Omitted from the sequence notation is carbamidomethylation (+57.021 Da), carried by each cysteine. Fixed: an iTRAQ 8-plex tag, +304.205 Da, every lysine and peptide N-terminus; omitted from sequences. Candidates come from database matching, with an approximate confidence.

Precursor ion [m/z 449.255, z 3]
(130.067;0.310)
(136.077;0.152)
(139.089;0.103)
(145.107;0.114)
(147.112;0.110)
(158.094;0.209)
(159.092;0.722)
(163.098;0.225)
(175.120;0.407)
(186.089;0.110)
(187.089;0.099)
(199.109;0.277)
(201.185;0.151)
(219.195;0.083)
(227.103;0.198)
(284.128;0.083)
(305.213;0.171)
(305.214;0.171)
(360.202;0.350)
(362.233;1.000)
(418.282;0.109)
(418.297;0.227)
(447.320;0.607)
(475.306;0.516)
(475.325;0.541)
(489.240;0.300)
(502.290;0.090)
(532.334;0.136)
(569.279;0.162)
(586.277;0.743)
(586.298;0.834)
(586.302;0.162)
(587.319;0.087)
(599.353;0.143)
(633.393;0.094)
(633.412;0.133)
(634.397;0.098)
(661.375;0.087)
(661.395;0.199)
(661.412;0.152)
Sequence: GLWVPEGQR
ID confidence: 99%
Lower-ranked matches: -
PTMs: only the fixed ones
Elemental formula: C54[13C]7H96N17[15N]O16
Share of listed intensity explained: 60%
Bond coverage: 7 of 8
Taxon: Felis catus
Neutral mass: 1344.743 Da
Marked peaks: 175.120 y1 +R; 360.202 y3 +GQ; 489.240 y4 +E; 586.298 y5 +P; 362.233 b1 +G; 475.325 b2 +L; 661.395 b3 +W; 158.094 y1-NH3; 569.279 y5-NH3; 447.320 a2; 633.393 a3; 186.089 int. GQ; 199.109 int. PE-CO; 227.103 int. PE; 284.128 int. PEG; 159.092 imm(W); 305.214 cleaved tag

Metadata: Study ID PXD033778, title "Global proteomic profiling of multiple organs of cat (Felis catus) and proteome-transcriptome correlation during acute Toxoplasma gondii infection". The analysed material came from Felis catus. The sample: time: 7 days post-infection. Digestion: trypsin. For these measurements the instrument was TripleTOF 5600.